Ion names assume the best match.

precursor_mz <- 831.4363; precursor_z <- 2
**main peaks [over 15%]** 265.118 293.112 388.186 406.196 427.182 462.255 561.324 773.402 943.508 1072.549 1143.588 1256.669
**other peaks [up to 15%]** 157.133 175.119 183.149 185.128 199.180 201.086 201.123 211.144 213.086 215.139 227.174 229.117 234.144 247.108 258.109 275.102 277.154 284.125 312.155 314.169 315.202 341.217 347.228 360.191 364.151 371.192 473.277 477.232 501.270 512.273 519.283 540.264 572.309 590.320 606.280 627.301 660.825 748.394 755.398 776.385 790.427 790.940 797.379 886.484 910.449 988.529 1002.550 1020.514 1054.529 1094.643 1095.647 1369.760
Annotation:
- 157.133: IA-28 internal
- 183.149: LP-28 internal
- 185.128: IA internal
- 199.180: LI-28 internal
- 201.086: AE internal
- 201.123: IS internal
- 211.144: LP internal
- 213.086: PD internal
- 227.174: LI internal
- 229.117: DI internal
- 234.144: y2
- 258.109: AEG internal
- 265.118: a2
- 275.102: b2-18
- 277.154: YL internal
- 293.112: b2
- 312.155: PDV internal
- 314.169: IAE internal
- 347.228: y3
- 371.192: IAEG internal
- 388.186: b3-18
- 406.196: b3
- 427.182: PDVD internal
- 462.255: y4
- 501.270: b4-18
- 519.283: b4
- 540.264: PDVDI internal
- 561.324: y5
- 590.320: b5
- 627.301: PDVDIS internal
- 755.398: y7-18
- 773.402: y7
- 776.385: b7
- 886.484: y8
- 943.508: y9
- 1054.529: y10-18
- 1072.549: y10
- 1143.588: y11
- 1256.669: y12
- 1369.760: y13
Peptide: EYLIAEGLPDVDISK (very strong, 99%)
Molecular formula: C75H120N16O26
Source protein: Phosphoglucomutase, cytoplasmic (LOC107794375, A0AC58SVF5)
Protein positions: 163-177
Neutral mass: 1660.858 Da
Order not fixed by the main ion series: E1-Y2, P9-D10, S14-K15

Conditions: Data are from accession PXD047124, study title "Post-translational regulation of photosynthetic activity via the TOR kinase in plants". Organism(s): Nicotiana benthamiana. The study asks how TOR kinase regulates the chloroplast ppGpp synthase RSH3. Proteomic runs in Nicotiana benthamiana leaves test proximity labelling of proteins by TurboID-LST8 against a TurboID-YFP control (with or without co-expressed RSH3-GFP, 30 min or 2 h biotin). They also map phosphosites on immunoprecipitated RSH3 N-terminal region-GFP after TOR inhibition with AZD-8055 or a mock control. Conditions of this sample: material: leaf; treatment: biotin labelling; time: 2 h; extract: streptavidin enrichment of biotinylated proteins. Protein cleavage by trypsin. Instrument and fragmentation method: Q Exactive, HCD.